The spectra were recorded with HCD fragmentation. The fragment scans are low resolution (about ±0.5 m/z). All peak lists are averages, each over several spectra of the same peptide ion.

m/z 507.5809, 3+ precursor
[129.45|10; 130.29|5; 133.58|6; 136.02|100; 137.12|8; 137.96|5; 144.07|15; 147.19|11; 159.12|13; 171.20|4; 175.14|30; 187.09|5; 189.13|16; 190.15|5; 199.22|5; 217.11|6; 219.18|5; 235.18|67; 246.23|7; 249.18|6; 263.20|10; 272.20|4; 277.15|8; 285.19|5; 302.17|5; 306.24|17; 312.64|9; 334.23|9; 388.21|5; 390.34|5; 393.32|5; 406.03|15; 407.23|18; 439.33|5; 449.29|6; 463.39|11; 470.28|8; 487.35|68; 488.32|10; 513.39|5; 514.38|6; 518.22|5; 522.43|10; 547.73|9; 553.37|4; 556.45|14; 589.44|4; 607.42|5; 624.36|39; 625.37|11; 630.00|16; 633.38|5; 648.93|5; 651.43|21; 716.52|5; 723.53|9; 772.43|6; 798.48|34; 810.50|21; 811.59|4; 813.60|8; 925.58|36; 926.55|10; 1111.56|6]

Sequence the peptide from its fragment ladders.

Converting the precursor at m/z 507.5809 (3+) to neutral mass gives 1519.721 Da.

Start at 19.018 (water plus a proton) and follow the y series from the C-terminus:
y1 175.14: +156.12 = R
y3 390.34: +215.20 = a gap (could be K/Q + S, or N + T, in either order)
y4 487.35: +97.01 = P
y5 624.36: +137.01 = H
y6 723.53: +99.17 = V
y7 810.50: +86.97 = S
y8 925.58: +115.08 = D
y9 1111.56: +185.98 = W
Mass difference, last y ion to MH+: 409.17 = a stretch of undetermined residues

Here is the b series, read from the N-terminus and starting from a proton (1.007):
b2 263.20: +262.19 = a gap (could be D + F, or D + M(+15.99), or M + M, or V + Y, in either order)
b? 798.48: +535.28 = a stretch of undetermined residues

From b 263.20, y 1111.56 and the neutral mass: 146.98 = F

Together the steps give [262.19]FWDSVHP[215.20]R, with each open stretch written as its mass.

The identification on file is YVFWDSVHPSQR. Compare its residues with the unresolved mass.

- YV: calculated 262.132, observed 262.19
- SQ: calculated 215.091, observed 215.20
Peptide mass: 1519.721 Da (calculated).

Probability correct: 0.99
Peak labels: 136.02 = Y immonium; 487.35 = y4; 235.18 = a2; 624.36 = y5; 925.58 = y8; 798.48 = b6; 175.14 = y1; 810.50 = y7; 630.00 = y10(2+); 406.03 = y7(2+); 556.45 = y9(2+); 159.12 = W immonium; 463.39 = y8(2+); 625.37 = y5 iso1; 926.55 = y8 iso1; 263.20 = b2; 488.32 = y4 iso1; 312.64 = y5(2+); 723.53 = y6; 470.28 = y4-NH3; 1111.56 = y9; 449.29 = b7(2+); 390.34 = y3; 285.19 = y2-H2O; 607.42 = y5-NH3; 811.59 = y7 iso1